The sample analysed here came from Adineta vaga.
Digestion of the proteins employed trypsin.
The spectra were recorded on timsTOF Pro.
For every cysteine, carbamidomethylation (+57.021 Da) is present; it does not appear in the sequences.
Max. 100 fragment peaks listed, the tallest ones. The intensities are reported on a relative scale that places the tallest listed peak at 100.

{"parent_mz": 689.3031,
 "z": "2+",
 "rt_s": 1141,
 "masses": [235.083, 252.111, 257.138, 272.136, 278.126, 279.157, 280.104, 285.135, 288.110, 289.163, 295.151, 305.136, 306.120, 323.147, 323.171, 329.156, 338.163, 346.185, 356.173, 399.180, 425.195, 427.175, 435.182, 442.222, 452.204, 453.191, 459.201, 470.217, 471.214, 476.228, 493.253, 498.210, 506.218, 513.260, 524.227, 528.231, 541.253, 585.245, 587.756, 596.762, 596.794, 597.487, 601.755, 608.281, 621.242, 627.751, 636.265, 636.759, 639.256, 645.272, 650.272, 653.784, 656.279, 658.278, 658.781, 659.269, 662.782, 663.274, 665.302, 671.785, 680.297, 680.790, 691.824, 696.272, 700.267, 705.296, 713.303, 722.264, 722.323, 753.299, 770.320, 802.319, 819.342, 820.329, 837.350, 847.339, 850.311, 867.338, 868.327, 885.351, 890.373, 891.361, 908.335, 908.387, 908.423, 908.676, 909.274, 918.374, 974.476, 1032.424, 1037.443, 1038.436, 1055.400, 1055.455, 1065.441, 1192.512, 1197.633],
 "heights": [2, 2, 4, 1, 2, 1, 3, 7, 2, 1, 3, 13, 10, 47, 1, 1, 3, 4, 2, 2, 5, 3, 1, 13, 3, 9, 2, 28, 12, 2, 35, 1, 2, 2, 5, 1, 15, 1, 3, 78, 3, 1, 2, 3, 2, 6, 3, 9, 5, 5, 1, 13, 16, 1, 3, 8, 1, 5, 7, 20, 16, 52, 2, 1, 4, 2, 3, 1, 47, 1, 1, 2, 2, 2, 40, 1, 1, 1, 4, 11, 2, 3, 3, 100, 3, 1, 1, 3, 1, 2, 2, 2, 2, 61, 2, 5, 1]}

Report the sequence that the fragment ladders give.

The 2+ precursor at m/z 689.3031 corresponds to a neutral mass of 1376.592 Da.

y fragments, read from the C-terminus, starting with one water and one proton (19.018):
y2 289.163: +270.145 = a mass that would fit N + R
y3 346.185: +57.022 = G
y4 493.253: +147.068 = F
y5 608.281: +115.028 = D
y6 665.302: +57.021 = G
y7 722.323: +57.021 = G
y8 837.350: +115.027 = D
y9 908.387: +71.037 = A
y10 1055.455: +147.068 = F
y11 1192.512: +137.057 = H
From the last y ion up to MH+: 185.09 = a mass that would fit A + N, or G + Q

b ions, from the N-terminus, starting at a proton (1.007):
b ion 323.147: +322.140 = a gap of unknown composition
b ion 470.217: +147.070 = F
b ion 541.253: +71.036 = A
b ion 656.279: +115.026 = D
b ion 713.303: +57.024 = G
b ion 770.320: +57.017 = G
b ion 885.351: +115.031 = D
b ion 1032.424: +147.073 = F
MH+ - H2O - last b ion: 327.16 = a gap of unknown composition

Together the steps give <185.09>HFADGGDFG<270.145>, with each open stretch written as its mass.

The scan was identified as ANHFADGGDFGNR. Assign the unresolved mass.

185.09 Da is AN, whose residues add up to 185.080.
270.145 Da is NR, whose residues add up to 270.144.
Total: 1376.586 Da calculated, 1376.592 Da from the precursor.

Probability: 99%
Peak annotations:
m/z 908.387: y(9)
m/z 596.762: y(11)(2+)
m/z 1055.455: y(10)
m/z 680.790: p-17(2+)
m/z 722.323: y(7)
m/z 323.147: b(3)
m/z 837.350: y(8)
m/z 493.253: y(4)
m/z 470.217: b(4)
m/z 680.297: p-18(2+)
m/z 656.279: b(6)
m/z 541.253: b(5)
m/z 305.136: b(3)-18
m/z 653.784: y(12)(2+)
m/z 442.222: a(4)
m/z 885.351: b(9)
m/z 306.120: b(3)-17
m/z 453.191: b(4)-17
m/z 665.302: y(6)
m/z 285.135: internal HF
m/z 639.256: b(6)-17
m/z 1192.512: y(11)
m/z 645.272: y(12)-17(2+)
m/z 524.227: b(5)-17
m/z 868.327: b(9)-17
m/z 257.138: internal HF-28
m/z 346.185: y(3)
m/z 891.361: y(9)-17
m/z 587.756: y(11)-18(2+)
m/z 608.281: y(5)
m/z 713.303: b(7)
m/z 452.204: b(4)-18
m/z 295.151: a(3)
m/z 1038.436: y(10)-17
m/z 890.373: y(9)-18
m/z 399.180: internal NHF
m/z 476.228: y(4)-17
m/z 1032.424: b(10)
m/z 252.111: internal NH
m/z 1037.443: y(10)-18
m/z 356.173: internal HFA
m/z 820.329: y(8)-17
m/z 513.260: a(5)
m/z 819.342: y(8)-18
m/z 705.296: y(7)-17
m/z 867.338: b(9)-18
m/z 528.231: y(10)(2+)
m/z 272.136: y(2)-17
m/z 289.163: y(2)
m/z 770.320: b(8)
m/z 753.299: b(8)-17
m/z 329.156: y(3)-17
m/z 696.272: b(7)-17